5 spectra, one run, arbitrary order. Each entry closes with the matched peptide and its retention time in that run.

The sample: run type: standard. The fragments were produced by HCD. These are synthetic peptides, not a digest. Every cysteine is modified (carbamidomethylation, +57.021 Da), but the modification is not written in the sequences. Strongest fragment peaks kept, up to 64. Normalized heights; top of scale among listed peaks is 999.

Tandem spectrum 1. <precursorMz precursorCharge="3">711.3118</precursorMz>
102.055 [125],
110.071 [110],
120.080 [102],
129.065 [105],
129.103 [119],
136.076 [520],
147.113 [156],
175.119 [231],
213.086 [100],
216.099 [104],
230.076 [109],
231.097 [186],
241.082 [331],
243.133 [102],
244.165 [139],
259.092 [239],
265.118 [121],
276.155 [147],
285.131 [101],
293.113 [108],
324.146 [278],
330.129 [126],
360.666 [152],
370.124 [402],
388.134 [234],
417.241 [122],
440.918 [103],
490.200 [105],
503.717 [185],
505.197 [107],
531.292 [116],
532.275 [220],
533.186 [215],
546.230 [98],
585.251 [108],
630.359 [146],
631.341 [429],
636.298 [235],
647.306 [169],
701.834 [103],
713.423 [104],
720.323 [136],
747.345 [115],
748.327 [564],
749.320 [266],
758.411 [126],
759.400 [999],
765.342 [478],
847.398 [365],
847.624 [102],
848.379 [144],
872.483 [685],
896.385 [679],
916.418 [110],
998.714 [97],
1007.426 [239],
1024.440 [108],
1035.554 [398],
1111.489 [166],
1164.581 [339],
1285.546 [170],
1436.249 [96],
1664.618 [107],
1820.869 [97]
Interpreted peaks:
| m/z | ion |
|---|---|
| 147.11 | y1 +K |
| 276.16 | y2 +E |
| 636.30 | y5 +CSL |
| 765.34 | y6 +E |
| 896.39 | y7 +M |
| 1024.44 | y8 +Q |
| 1111.49 | y9 +S |
| 1285.55 | y11 +SS |
| 324.15 | b2 +WH |
| 585.25 | b4 +FN |
| 748.33 | b5 +Y |
| 847.40 | b6 +V |
| 129.10 | y1-H2O |
| 747.35 | y6-H2O |
| 1007.43 | y8-NH3 |
| 503.72 | y8-H2O++ |
| 916.42 | b7-H2O |
| 546.23 | b9-NH3++ |
| 720.32 | a5 |
| 490.20 | ECSL internal |
| 102.06 | imm(E) |
| 110.07 | imm(H) |
| 120.08 | imm(F) |
| 136.08 | imm(Y) |
Best candidate: WHFNYVSSSQMECSLEK
Assignment confidence: very high
tR = 39.0 min

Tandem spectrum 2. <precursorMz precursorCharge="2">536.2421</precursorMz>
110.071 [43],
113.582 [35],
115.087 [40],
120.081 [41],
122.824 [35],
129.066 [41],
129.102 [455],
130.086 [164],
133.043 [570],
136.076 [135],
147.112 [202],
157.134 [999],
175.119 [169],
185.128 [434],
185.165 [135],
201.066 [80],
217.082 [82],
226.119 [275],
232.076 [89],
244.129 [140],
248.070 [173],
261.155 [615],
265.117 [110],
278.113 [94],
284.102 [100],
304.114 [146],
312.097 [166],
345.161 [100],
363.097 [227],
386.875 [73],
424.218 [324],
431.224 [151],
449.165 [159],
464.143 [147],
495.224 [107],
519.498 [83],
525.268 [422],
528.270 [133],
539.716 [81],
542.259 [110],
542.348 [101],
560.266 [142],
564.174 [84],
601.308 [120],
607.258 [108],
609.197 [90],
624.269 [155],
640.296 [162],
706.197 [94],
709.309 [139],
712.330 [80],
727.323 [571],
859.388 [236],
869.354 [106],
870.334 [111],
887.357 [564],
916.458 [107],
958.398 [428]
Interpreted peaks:
| m/z | ion |
|---|---|
| 147.11 | y1 +K |
| 261.16 | y2 +N |
| 424.22 | y3 +Y |
| 525.27 | y4 +T |
| 640.30 | y5 +D |
| 727.32 | y6 +S |
| 887.36 | y7 +C |
| 958.40 | y8 +A |
| 185.13 | b2 +LA |
| 345.16 | b3 +C |
| 129.10 | y1-H2O |
| 130.09 | y1-NH3 |
| 244.13 | y2-NH3 |
| 709.31 | y6-H2O |
| 869.35 | y7-H2O |
| 870.33 | y7-NH3 |
| 157.13 | a2 |
| 217.08 | DT internal |
| 232.08 | AC internal |
| 248.07 | CS internal |
| 265.12 | TY internal |
| 278.11 | YN internal |
| 304.11 | SDT internal |
| 363.10 | CSD internal |
| 464.14 | CSDT internal |
| 133.04 | imm(C(cam)) |
| 136.08 | imm(Y) |
Best candidate: LACSDTYNK
Assignment confidence: very high
tR = 15.2 min

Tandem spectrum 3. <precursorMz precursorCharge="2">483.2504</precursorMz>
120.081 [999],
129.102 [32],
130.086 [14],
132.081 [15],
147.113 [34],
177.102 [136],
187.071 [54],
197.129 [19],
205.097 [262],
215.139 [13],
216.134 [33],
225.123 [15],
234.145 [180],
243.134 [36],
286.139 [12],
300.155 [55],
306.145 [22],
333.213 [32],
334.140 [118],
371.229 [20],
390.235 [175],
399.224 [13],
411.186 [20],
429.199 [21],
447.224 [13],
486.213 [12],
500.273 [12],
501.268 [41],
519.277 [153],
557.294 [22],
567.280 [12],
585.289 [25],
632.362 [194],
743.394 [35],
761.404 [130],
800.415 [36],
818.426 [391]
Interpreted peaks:
| m/z | ion |
|---|---|
| 147.11 | y1 +K |
| 234.15 | y2 +S |
| 333.21 | y3 +V |
| 390.24 | y4 +G |
| 519.28 | y5 +E |
| 632.36 | y6 +L |
| 761.40 | y7 +E |
| 818.43 | y8 +G |
| 205.10 | b2 +FG |
| 334.14 | b3 +E |
| 447.22 | b4 +L |
| 129.10 | y1-H2O |
| 130.09 | y1-NH3 |
| 216.13 | y2-H2O |
| 501.27 | y5-H2O |
| 743.39 | y7-H2O |
| 800.42 | y8-H2O |
| 177.10 | a2 |
| 306.15 | a3 |
| 187.07 | GE internal |
| 215.14 | EL-CO internal |
| 225.12 | EL-H2O internal |
| 243.13 | EL internal |
| 286.14 | EGV internal |
| 300.16 | GEL internal |
| 399.22 | LEGV internal |
| 429.20 | GELE internal |
| 120.08 | imm(F) |
Best candidate: FGELEGVSK
Assignment confidence: very high
tR = 28.8 min

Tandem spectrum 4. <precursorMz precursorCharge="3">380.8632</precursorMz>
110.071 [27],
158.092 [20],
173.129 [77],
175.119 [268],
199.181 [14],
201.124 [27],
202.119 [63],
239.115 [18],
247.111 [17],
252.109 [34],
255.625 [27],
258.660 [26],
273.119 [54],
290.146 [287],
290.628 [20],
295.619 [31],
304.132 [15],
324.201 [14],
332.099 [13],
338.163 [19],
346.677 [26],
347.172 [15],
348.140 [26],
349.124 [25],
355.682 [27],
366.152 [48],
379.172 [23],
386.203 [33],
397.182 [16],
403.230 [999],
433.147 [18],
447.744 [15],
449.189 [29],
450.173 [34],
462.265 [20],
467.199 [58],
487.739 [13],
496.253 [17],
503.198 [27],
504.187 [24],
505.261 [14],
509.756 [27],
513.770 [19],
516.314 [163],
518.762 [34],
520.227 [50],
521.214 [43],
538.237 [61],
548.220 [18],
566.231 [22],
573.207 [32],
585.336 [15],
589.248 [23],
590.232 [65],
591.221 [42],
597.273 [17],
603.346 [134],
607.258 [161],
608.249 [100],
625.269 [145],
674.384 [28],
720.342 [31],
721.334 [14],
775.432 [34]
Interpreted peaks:
| m/z | ion |
|---|---|
| 175.12 | y1 +R |
| 290.15 | y2 +D |
| 403.23 | y3 +L |
| 202.12 | y3++ |
| 516.31 | y4 +I |
| 258.66 | y4++ |
| 603.35 | y5 +S |
| 674.38 | y6 +A |
| 775.43 | y7 +T |
| 513.77 | y9++ +NH |
| 366.15 | b3 +NNH |
| 467.20 | b4 +T |
| 538.24 | b5 +A |
| 625.27 | b6 +S |
| 158.09 | y1-NH3 |
| 273.12 | y2-NH3 |
| 386.20 | y3-NH3 |
| 585.34 | y5-H2O |
| 447.74 | y8-H2O++ |
| 505.26 | y9-NH3++ |
| 348.14 | b3-H2O |
| 349.12 | b3-NH3 |
| 449.19 | b4-H2O |
| 450.17 | b4-NH3 |
| 520.23 | b5-H2O |
| 521.21 | b5-NH3 |
| 607.26 | b6-H2O |
| 304.13 | b6-H2O++ |
| 720.34 | b7-H2O |
| 597.27 | a6 |
| 173.13 | SI-CO internal |
| 201.12 | SI internal |
| 239.12 | HT internal |
| 252.11 | NH internal |
| 397.18 | HTAS internal |
| 110.07 | imm(H) |
Best candidate: NNHTASILDR
Assignment confidence: very high
tR = 21.7 min

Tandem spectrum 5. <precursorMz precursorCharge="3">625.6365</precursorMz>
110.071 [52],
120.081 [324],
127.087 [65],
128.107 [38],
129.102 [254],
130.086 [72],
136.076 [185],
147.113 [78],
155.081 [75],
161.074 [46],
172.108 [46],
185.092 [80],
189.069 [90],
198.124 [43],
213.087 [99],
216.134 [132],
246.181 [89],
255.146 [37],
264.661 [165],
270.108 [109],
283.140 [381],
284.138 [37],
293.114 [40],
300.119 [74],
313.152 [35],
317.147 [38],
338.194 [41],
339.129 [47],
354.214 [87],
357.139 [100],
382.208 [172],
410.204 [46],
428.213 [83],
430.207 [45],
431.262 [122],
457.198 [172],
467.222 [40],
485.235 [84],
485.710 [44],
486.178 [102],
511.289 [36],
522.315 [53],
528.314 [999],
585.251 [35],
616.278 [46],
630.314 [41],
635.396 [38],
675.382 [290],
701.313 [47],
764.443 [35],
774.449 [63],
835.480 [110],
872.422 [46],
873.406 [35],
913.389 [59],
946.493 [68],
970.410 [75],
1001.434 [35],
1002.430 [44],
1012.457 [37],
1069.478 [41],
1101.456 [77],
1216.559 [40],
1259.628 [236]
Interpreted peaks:
| m/z | ion |
|---|---|
| 147.11 | y1 +K |
| 246.18 | y2 +V |
| 431.26 | y4 +GQ |
| 216.13 | y4++ |
| 528.31 | y5 +P |
| 264.66 | y5++ |
| 675.38 | y6 +F |
| 338.19 | y6++ |
| 774.45 | y7 +V |
| 946.49 | y9 +GD |
| 1259.63 | y12 +PSE |
| 630.31 | y12++ |
| 872.42 | y17++ |
| 189.07 | b2 +MG |
| 616.28 | b6 |
| 1101.46 | b11 |
| 129.10 | y1-H2O |
| 130.09 | y1-NH3 |
| 511.29 | y5-NH3 |
| 161.07 | a2 |
| 127.09 | GP-CO internal |
| 155.08 | GP internal |
| 185.09 | PS internal |
| 213.09 | PD internal |
| 270.11 | GPD internal |
| 283.14 | PGQ internal |
| 300.12 | PDS internal |
| 357.14 | GPDS internal |
| 382.21 | PGQV internal |
| 428.21 | PDSK internal |
| 430.21 | FPGQ internal |
| 585.25 | PSEGDV internal |
| 120.08 | imm(F) |
Best candidate: MGPDSKPSEGDVFPGQVK
Assignment confidence: very high
tR = 30.2 min